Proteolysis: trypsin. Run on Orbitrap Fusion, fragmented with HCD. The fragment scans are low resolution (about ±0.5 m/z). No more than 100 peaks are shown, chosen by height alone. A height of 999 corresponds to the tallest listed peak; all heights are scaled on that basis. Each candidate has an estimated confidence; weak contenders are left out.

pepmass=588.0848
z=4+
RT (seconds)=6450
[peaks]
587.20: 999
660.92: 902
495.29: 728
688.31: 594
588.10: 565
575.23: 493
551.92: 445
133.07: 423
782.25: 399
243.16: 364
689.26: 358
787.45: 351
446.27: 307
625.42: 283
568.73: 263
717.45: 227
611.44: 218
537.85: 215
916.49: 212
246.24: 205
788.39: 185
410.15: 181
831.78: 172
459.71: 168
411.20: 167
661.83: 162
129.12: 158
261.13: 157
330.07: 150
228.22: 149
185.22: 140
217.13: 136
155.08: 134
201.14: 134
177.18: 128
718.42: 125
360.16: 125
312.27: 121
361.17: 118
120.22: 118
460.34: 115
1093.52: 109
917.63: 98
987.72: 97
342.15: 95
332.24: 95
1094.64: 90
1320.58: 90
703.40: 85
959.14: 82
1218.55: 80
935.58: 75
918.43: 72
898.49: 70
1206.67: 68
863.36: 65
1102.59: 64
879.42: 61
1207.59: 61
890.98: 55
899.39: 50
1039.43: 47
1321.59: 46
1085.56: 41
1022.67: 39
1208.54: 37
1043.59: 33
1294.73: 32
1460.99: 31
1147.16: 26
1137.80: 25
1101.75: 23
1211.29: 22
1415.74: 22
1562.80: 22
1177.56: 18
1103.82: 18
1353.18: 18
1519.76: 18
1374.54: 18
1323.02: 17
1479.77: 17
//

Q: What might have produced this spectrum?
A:
#1 INDKNPHVAIFALEVLESIVK (confident)

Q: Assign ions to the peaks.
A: 660.92 b(12)(2+), 495.29 b(9)(2+), 688.31 y(6), 575.23 y(5), 551.92 b(10)(2+), 782.25 b(14)(2+), 787.45 y(7), 446.27 y(4), 625.42 b(11)(2+), 717.45 b(13)(2+), 916.49 y(8), 246.24 y(2), 788.39 y(7) 13C, 410.15 b(7)(2+), 831.78 b(15)(2+), 459.71 b(8)(2+), 129.12 y(1)-18, 228.22 b(2) or y(2)-18, 120.22 F immonium, 1093.52 b(20)-17(2+) or b(20)-18(2+), 917.63 y(8) 13C, 342.15 b(6)(2+) or y(3)-17, 1320.58 b(12), 898.49 y(8)-18, 1102.59 b(10), 899.39 y(8)-18 13C, 1321.59 b(12) 13C, 1085.56 b(10)-17, 1043.59 b(19)-18(2+), 1415.74 b(13)-18, 1562.80 b(14)

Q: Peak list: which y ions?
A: y2, y4, y5, y6, y7 and y8.

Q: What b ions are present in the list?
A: b7, b8, b9, b10, b11, b12, b13, b14 and b15.

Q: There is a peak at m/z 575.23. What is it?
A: Ion: y(5). m/z: 575.23. Corresponds to the last 5 residues (ESIVK), charge 1+.

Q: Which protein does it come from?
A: Hepatocyte growth factor-regulated tyrosine kinase substrate (hgs.L, Q7ZX24), residues 53 to 73 (not unique: other genes encoding it, 1).